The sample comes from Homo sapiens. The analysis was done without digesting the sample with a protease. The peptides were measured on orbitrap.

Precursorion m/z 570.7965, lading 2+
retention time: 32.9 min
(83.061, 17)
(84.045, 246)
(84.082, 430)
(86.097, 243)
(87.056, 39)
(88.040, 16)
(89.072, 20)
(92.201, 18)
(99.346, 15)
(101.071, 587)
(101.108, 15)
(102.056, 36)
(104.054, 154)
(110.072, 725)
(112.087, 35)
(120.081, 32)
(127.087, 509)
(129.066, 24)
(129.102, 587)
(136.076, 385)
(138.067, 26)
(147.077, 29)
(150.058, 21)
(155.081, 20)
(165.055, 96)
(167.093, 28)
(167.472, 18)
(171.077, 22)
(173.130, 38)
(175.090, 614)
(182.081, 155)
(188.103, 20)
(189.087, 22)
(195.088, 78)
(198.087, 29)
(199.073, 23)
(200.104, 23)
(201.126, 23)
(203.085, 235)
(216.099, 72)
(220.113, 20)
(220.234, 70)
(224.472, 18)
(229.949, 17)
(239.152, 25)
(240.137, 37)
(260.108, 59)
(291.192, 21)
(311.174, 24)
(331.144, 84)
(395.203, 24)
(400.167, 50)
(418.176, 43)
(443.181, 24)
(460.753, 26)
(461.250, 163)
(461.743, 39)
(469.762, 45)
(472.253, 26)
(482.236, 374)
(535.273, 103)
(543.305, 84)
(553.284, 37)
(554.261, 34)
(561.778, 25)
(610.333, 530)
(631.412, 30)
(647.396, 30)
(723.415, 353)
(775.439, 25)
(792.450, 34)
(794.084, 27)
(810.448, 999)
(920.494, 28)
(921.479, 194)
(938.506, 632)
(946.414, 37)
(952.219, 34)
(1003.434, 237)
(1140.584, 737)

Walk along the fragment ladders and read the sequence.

Precursor m/z 570.7965, charge 2+, neutral mass 1139.578 Da.

y series read C-terminus first; origin at water plus a proton (19.018):
y1 182.081: +163.063 = Y
y3 395.203: +213.122 = tentatively G + R, or N + V, order unknown
y4 482.236: +87.033 = S
y5 610.333: +128.097 = K
y6 723.415: +113.082 = L/I
y7 810.448: +87.033 = S
y8 938.506: +128.058 = Q
Delta mass, final y ion to intact peptide (MH+): 202.08 = tentatively A + M, or C + V, or T + T, order unknown

b series read N-terminus first; origin at a proton (1.007):
b2 203.085: +202.078 = tentatively A + M, or C + V, or D + S, or T + T, order unknown
b3 331.144: +128.059 = Q
b4 418.176: +87.032 = S

Together the steps give [202.078]QSLKS[213.122]Y, with each open stretch written as its mass. Each L may be isoleucine.

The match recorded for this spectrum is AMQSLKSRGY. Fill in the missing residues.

AM accounts for the 202.078 gap (calc. 202.078).
RG accounts for the 213.122 gap (calc. 213.123).
Calculated mass 1139.576 Da; observed 1139.578 Da.

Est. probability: 99%
Fragment assignments:
* 84.045 = imm. Q-NH3
* 84.082 = imm. K-NH3
* 86.097 = imm. L/I
* 101.071 = imm. Q
* 101.108 = imm. K
* 104.054 = imm. M
* 112.087 = imm. R-NH3
* 136.076 = imm. Y
* 173.130 = internal-SL-CO
* 175.090 = a2
* 182.081 = y1
* 188.103 = internal-QS-CO
* 198.087 = internal-QS-H2O
* 201.126 = internal-SL
* 203.085 = b2
* 216.099 = internal-QS
* 260.108 = internal-MQ
* 331.144 = b3
* 395.203 = y3
* 400.167 = b4-H2O
* 418.176 = b4
* 460.753 = y8-H2O^2
* 469.762 = y8^2
* 482.236 = y4
* 535.273 = y9^2
* 610.333 = y5
* 723.415 = y6
* 810.448 = y7
* 920.494 = y8-H2O
* 921.479 = y8-NH3
* 938.506 = y8
* 1140.584 = parent